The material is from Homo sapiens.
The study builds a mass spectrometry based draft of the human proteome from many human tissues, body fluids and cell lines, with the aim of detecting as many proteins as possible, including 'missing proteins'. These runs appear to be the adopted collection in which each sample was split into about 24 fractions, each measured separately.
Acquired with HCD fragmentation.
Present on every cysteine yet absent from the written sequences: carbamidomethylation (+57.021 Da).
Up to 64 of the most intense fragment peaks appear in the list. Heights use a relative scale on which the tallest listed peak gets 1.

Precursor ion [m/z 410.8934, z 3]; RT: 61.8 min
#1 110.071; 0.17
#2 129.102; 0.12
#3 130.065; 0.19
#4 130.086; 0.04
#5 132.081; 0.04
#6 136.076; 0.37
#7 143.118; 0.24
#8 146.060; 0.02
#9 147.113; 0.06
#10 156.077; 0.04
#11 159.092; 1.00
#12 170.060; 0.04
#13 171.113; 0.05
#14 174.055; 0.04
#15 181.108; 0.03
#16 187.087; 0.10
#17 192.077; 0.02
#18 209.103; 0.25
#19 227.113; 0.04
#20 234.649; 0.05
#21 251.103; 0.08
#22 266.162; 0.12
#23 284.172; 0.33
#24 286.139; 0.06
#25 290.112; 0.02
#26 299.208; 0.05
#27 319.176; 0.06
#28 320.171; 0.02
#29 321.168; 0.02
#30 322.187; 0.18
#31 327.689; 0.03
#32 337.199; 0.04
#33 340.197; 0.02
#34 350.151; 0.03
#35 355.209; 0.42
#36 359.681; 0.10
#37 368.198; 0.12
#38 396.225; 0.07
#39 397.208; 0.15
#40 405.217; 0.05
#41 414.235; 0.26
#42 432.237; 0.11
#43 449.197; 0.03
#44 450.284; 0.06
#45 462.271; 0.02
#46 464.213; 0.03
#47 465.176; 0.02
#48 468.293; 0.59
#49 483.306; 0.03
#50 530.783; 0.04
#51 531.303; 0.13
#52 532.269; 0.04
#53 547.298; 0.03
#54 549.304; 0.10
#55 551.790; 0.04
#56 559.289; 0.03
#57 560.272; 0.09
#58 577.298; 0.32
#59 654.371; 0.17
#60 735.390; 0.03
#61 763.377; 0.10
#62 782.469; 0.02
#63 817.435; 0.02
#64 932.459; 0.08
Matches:
1. KGIDYWLAHK 0.99
Mods: none
Chemical formula: C59H87N15O14
Precursor error: +2.2 ppm
Explained intensity: 80%
Taxon: Homo sapiens
Stretches of unproven order: G2-I3
Assignments:
#1 110.071; 0.17 [imm. H]
#2 129.102; 0.12 [y(1)-18]
#3 130.065; 0.19 [unassigned]
#4 130.086; 0.04 [y(1)-17]
#5 132.081; 0.04 [unassigned]
#6 136.076; 0.37 [imm. Y]
#7 143.118; 0.24 [internal-GI-28]
#8 146.060; 0.02 [unassigned]
#9 147.113; 0.06 [y(1)]
#10 156.077; 0.04 [unassigned]
#11 159.092; 1.00 [imm. W]
#12 170.060; 0.04 [unassigned]
#13 171.113; 0.05 [internal-GI]
#14 174.055; 0.04 [unassigned]
#15 181.108; 0.03 [internal-AH-28]
#16 187.087; 0.10 [unassigned]
#17 192.077; 0.02 [unassigned]
#18 209.103; 0.25 [internal-AH]
#19 227.113; 0.04 [unassigned]
#20 234.649; 0.05 [y(4)^2+]
#21 251.103; 0.08 [unassigned]
#22 266.162; 0.12 [y(2)-18]
#23 284.172; 0.33 [y(2)]
#24 286.139; 0.06 [internal-GID]
#25 290.112; 0.02 [unassigned]
#26 299.208; 0.05 [b(3)]
#27 319.176; 0.06 [y(5)-17^2+]
#28 320.171; 0.02 [unassigned]
#29 321.168; 0.02 [unassigned]
#30 322.187; 0.18 [internal-LAH]
#31 327.689; 0.03 [y(5)^2+]
#32 337.199; 0.04 [y(3)-18]
#33 340.197; 0.02 [unassigned]
#34 350.151; 0.03 [internal-YW]
#35 355.209; 0.42 [y(3)]
#36 359.681; 0.10 [unassigned]
#37 368.198; 0.12 [unassigned]
#38 396.225; 0.07 [b(4)-18]
#39 397.208; 0.15 [b(4)-17]
#40 405.217; 0.05 [prec-17^3+]
#41 414.235; 0.26 [b(4)]
#42 432.237; 0.11 [unassigned]
#43 449.197; 0.03 [unassigned]
#44 450.284; 0.06 [y(4)-18]
#45 462.271; 0.02 [unassigned]
#46 464.213; 0.03 [unassigned]
#47 465.176; 0.02 [internal-DYW]
#48 468.293; 0.59 [y(4)]
#49 483.306; 0.03 [unassigned]
#50 530.783; 0.04 [unassigned]
#51 531.303; 0.13 [unassigned]
#52 532.269; 0.04 [unassigned]
#53 547.298; 0.03 [unassigned]
#54 549.304; 0.10 [a(5)]
#55 551.790; 0.04 [y(9)^2+]
#56 559.289; 0.03 [b(5)-18]
#57 560.272; 0.09 [b(5)-17]
#58 577.298; 0.32 [b(5)]
#59 654.371; 0.17 [y(5)]
#60 735.390; 0.03 [unassigned]
#61 763.377; 0.10 [b(6)]
#62 782.469; 0.02 [unassigned]
#63 817.435; 0.02 [y(6)]
#64 932.459; 0.08 [y(7)]